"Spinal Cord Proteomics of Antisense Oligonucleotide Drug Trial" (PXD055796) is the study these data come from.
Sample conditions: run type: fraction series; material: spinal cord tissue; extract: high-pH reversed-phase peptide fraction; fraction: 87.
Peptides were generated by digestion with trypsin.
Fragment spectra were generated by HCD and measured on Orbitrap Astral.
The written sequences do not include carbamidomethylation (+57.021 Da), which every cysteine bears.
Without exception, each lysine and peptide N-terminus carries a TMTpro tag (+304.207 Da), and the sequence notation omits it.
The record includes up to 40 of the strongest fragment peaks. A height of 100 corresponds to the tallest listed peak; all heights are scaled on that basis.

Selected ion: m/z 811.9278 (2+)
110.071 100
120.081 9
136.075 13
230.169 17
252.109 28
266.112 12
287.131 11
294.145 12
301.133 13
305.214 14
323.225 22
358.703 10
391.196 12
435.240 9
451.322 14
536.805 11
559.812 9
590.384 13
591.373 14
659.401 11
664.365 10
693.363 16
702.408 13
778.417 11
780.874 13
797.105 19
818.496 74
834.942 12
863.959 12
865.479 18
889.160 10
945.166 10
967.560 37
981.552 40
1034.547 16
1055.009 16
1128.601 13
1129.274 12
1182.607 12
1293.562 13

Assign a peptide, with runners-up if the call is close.
LTALDYHNPAGF
Confidence in the match: 0.99
Other candidates: none close

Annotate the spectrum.
294.145  y_3 +AGF
391.196  y_4 +P
590.384  b_3 +LTA
818.496  b_5 +LD
981.552  b_6 +Y
559.812  b_7^2+ +H
110.071  imm(H)
120.081  imm(F)
136.075  imm(Y)
305.214  whole tag

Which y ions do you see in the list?
y3 and y4.

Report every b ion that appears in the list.
b3, b5, b6 and b7.

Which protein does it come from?
RNA transcription, translation and transport factor protein (RTRAF, Q9Y224), residues 6 to 17.

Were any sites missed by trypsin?
Missed cleavages: none.